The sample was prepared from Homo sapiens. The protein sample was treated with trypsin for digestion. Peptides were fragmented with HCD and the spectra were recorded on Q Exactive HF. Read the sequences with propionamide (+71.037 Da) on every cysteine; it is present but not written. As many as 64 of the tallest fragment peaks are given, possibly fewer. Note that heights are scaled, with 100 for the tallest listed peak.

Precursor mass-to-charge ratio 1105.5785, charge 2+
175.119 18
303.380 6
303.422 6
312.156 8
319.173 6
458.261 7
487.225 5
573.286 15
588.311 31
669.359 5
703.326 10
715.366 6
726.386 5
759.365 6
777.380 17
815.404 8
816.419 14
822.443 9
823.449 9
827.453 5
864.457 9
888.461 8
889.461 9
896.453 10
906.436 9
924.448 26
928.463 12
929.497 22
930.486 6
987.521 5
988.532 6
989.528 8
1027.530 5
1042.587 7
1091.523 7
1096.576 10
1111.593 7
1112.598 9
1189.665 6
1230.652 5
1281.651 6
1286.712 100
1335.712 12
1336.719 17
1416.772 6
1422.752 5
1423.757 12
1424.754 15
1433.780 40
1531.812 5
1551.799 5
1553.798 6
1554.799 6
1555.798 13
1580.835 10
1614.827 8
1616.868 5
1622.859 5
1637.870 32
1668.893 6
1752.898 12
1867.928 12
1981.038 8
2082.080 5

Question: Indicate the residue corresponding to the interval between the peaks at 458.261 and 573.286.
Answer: They sit 115.025 apart, and that matches aspartate (D) (residue mass 115.027).

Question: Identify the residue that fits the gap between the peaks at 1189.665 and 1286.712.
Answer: The spacing of 97.047 matches proline (P), whose residue mass is 97.053.

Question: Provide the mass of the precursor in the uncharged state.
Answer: First m/z − 1.00728, then × 2: 2209.142 Da.

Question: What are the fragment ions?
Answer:
mz,ion
175.119,y1
458.261,b4
573.286,b5
588.311,y5
759.365,b7-H2O
777.380,b7
816.419,y7
896.453,a8
906.436,b8-H2O
924.448,b8
929.497,y8
1042.587,y9
1096.576,precursor-H2O 2+
1189.665,y10
1281.651,b11
1286.712,y11
1416.772,y12-NH3
1433.780,y12
1580.835,y13
1622.859,b14
1637.870,y14
1752.898,y15
1867.928,y16
2082.080,y18

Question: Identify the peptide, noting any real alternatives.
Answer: KTLDDGFFPFIILDAINDR
P(correct): 99%
Next best: none

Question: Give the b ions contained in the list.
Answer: b4, b5, b7, b8, b11 and b14.

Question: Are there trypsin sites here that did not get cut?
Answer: 1, on the C-terminal side of K1.

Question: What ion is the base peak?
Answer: m/z 1286.712 is assigned as y11, that is, the last 11 residues (PFIILDAINDR), charge 1+.